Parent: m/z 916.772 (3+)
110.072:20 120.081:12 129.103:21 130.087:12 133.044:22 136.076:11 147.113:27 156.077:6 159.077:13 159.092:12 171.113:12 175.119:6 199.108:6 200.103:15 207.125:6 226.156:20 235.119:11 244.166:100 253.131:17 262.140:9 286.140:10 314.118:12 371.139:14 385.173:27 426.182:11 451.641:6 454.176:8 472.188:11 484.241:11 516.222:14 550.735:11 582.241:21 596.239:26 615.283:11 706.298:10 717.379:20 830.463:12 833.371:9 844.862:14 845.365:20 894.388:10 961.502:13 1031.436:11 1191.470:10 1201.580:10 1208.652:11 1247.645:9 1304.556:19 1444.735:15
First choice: C(+39.99)GLGTPHTSHC(+57.02)LPTGEVMISTLGDPK
Certainty: more likely than not, 70%
Precursor neutral mass: 2747.294 Da
Annotation: {"147.11": "y(1)", "244.17": "y(2)", "717.38": "y(7)", "830.46": "y(8)", "961.50": "y(9)", "1444.74": "y(14)", "314.12": "b(3)", "371.14": "b(4)", "472.19": "b(5)", "706.30": "b(7)", "1031.44": "b(10)", "516.22": "b(10)++", "1191.47": "b(11)", "596.24": "b(11)++", "1304.56": "b(12)", "844.86": "b(16)++", "129.10": "y(1)-H2O", "130.09": "y(1)-NH3", "226.16": "y(2)-H2O", "454.18": "b(5)-H2O", "159.08": "int(GT)", "171.11": "int(GL)", "199.11": "int(TP)", "207.13": "int(PH-CO)", "235.12": "int(PH)", "286.14": "int(GEV)", "385.17": "int(PTGE)", "484.24": "int(PTGEV)", "615.28": "int(PTGEVM)", "110.07": "immonium H", "133.04": "immonium C(cam)", "845.37": "b(16)++ isotope"}

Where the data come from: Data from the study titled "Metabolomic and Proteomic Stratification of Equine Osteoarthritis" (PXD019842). The sample originates from Equus caballus. Experimental condition: material: synovial fluid; extract: ProteoMiner depleted. Protease for the digest: trypsin. Recorded on Q Exactive.